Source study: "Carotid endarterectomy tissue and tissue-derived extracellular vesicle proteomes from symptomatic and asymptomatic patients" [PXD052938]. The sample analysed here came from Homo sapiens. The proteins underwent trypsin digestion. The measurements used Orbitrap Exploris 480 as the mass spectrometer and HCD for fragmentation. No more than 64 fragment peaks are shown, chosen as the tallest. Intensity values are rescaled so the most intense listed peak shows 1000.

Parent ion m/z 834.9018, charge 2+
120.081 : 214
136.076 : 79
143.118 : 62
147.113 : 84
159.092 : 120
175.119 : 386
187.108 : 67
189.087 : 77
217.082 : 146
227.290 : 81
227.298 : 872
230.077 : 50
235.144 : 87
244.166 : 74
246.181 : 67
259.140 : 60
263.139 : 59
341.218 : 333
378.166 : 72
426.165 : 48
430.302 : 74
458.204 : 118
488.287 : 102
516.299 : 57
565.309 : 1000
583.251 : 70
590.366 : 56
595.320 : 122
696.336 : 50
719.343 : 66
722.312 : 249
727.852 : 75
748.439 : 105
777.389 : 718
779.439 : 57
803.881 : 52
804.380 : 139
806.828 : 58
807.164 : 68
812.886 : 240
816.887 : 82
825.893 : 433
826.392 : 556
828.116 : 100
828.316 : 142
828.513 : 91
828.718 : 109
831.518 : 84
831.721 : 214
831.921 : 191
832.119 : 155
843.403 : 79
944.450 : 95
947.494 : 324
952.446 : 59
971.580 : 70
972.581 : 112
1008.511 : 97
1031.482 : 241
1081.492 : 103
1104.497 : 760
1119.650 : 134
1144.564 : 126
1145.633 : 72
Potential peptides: {"VYDFLSTFITSGM(+31.99)R": "85%", "another sequence or form": "15%"}
Modifications: dioxidation on M13; Elemental formula: C75H113N17O24S; Theoretical neutral mass: 1667.7865 Da; Error: +1.5 ppm; Bond coverage: 9 of 13; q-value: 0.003; Protein match: Phospholipid transfer protein (PLTP, P55058); Location: 164-177; Protein's organism: Homo sapiens
Ions assigned: imm F (120.081) | imm Y (136.076) | y1+ (175.119) | a2+ (235.144) | b2+ (263.139) | b3+ (378.166) | internal YDF (426.165) | y5+ (583.251) | y6+ (696.336) | parent-H2O++ (825.893) | b7+ (826.392) | y7+ (843.403) | y8+ (944.450) | y9+ (1031.482) | y10+ (1144.564)